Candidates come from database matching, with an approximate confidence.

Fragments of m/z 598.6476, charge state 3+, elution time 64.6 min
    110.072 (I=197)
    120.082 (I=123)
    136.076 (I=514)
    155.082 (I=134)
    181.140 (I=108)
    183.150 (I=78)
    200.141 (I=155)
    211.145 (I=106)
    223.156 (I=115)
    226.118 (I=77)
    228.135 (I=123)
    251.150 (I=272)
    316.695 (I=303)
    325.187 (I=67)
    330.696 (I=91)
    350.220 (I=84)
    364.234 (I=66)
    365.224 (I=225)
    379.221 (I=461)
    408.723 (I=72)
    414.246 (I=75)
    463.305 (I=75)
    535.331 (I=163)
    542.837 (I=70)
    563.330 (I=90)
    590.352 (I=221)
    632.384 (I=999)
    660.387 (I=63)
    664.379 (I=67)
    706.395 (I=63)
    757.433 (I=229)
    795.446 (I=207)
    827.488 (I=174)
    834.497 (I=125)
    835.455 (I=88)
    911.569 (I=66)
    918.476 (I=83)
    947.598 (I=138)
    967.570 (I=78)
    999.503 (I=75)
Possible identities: {"HIVLSGGSTM[+15.9949]YPGLPSR[+6.0201]": 0.99}
Modifications: oxidation on M10 and a heavy SILAC label on R17; Calculated mass: 1792.9237 Da; Precursor error: -1.5 ppm; Cleavages seen: 9 of 16; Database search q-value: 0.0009; Protein match: Actin-related protein 2 (ACTR2, P61160); Species: Homo sapiens
Matched peaks:
m/z 181.140: y1
m/z 365.224: y3
m/z 535.331: y5
m/z 632.384: y6
m/z 316.695: y6^2+
m/z 795.446: y7
m/z 251.150: b2
m/z 350.220: b3
m/z 463.305: b4
m/z 664.379: b7
m/z 999.503: b10
m/z 223.156: a2
m/z 155.082: internal PG
m/z 183.150: internal LP-CO
m/z 211.145: internal LP
m/z 110.072: imm(H)
m/z 136.076: imm(Y)

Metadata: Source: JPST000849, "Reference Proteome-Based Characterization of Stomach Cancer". Origin (species): Homo sapiens. Conditions of this sample: strain: SNU-1; material: cells; health: stomach cancer; fraction: fraction 7. For digestion, trypsin was used. Recorded with HCD fragmentation (instrument: Q Exactive).